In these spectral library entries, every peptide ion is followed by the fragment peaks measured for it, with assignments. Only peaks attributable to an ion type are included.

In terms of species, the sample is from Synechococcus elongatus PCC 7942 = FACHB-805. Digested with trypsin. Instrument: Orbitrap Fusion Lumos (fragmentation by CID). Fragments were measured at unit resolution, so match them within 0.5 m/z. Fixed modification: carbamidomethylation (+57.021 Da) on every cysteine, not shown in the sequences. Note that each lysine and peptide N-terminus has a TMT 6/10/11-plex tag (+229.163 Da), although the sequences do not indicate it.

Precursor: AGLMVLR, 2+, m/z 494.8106
175.05[0.381] <y1>
273.23[0.063] <a1>
288.36[0.036] <y2>
301.24[0.099] <b1>
370.32[0.057] <y3-NH3>
387.39[0.040] <y3>
443.34[0.089] <a3>
471.49[0.224] <b3>
485.79[0.800] <prec-H2O²⁺>
518.34[0.047] <y4>
602.45[0.552] <b4>
603.40[0.168] <b4 M+1>
631.56[0.040] <y5>
673.49[0.091] <a5>
688.49[0.192] <y6>
689.45[0.068] <y6 M+1>
701.51[1.000] <b5>
702.52[0.362] <b5 M+1>
814.59[0.718] <b6>
815.55[0.287] <b6 M+1>
Assignment confidence: high